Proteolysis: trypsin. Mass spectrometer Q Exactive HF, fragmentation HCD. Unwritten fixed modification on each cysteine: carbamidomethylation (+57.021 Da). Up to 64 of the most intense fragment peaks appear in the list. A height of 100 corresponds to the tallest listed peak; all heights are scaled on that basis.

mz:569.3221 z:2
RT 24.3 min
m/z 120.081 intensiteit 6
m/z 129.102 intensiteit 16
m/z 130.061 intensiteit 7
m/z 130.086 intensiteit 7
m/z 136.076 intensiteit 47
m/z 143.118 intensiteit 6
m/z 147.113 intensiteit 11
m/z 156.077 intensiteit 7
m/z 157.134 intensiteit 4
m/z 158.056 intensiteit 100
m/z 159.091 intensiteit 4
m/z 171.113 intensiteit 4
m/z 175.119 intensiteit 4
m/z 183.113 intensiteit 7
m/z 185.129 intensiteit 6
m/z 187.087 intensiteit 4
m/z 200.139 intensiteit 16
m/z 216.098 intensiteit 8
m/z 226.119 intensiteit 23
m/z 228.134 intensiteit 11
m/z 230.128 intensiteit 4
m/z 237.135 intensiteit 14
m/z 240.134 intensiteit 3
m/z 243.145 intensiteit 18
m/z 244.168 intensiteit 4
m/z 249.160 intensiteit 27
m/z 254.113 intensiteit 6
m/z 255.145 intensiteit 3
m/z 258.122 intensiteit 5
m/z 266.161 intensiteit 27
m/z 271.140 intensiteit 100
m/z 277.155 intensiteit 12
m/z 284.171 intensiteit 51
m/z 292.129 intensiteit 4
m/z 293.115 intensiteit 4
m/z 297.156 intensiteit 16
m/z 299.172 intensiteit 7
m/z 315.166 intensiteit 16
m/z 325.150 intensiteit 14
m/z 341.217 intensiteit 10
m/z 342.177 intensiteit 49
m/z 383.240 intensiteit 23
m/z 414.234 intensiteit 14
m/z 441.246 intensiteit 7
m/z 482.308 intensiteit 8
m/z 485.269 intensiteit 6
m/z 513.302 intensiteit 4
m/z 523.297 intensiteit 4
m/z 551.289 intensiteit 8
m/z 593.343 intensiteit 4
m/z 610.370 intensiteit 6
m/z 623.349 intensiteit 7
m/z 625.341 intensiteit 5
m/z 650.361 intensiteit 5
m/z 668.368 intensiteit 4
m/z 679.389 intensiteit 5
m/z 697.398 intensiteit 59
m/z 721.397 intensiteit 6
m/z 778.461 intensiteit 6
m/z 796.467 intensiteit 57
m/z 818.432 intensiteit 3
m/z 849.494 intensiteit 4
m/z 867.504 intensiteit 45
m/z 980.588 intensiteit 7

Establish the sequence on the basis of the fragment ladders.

The precursor at m/z 569.3221, charge 2+, has a neutral mass of 1136.630 Da.

With water plus a proton (19.018) as the starting point, the y ladder from the C-terminus reads:
y1 147.113: +128.095 = K
y2 284.171: +137.058 = H
y3 383.240: +99.069 = V
y4 482.308: +99.068 = V
y5 610.370: +128.062 = Q
y6 697.398: +87.028 = S
y7 796.467: +99.069 = V
y8 867.504: +71.037 = A
y9 980.588: +113.084 = L/I
Last y ion to whole peptide (MH+): 157.05 = N with the terminal +43.01

b fragments, read from the N-terminus, starting with one proton (1.007):
b1 158.056: +157.049 = N with the terminal +43.01
b2 271.140: +113.084 = L/I
b3 342.177: +71.037 = A
b4 441.246: +99.069 = V

The peptide comes out as [+43.0058]-NLAVSQVVHK, calculated mass 1136.630 Da. The ladders do not distinguish L from I.

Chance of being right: 0.85
Ions assigned: b1 = 158.056 | b2 = 271.140 | y6 = 697.398 | y7 = 796.467 | y2 = 284.171 | b3 = 342.177 | y8 = 867.504 | y2-H2O = 266.161 | y3 = 383.240 | a2 = 243.145 | VSQ internal = 315.166 | VSQ-H2O internal = 297.156 | y1-H2O = 129.102 | QV-CO internal = 200.139 | b3-NH3 = 325.150 | VSQV internal = 414.234 | VH internal = 237.135 | QV internal = 228.134 | y1 = 147.113 | y4 = 482.308 | SQ internal = 216.098 | a1 = 130.061 | b4 = 441.246 | y9 = 980.588 | y1-NH3 = 130.086 | LA internal = 185.129 | AV-CO internal = 143.118 | b2-NH3 = 254.113 | y5 = 610.370 | y7-H2O = 778.461 | y6-H2O = 679.389 | y5-NH3 = 593.343 | y8-H2O = 849.494 | LA-CO internal = 157.134 | AV internal = 171.113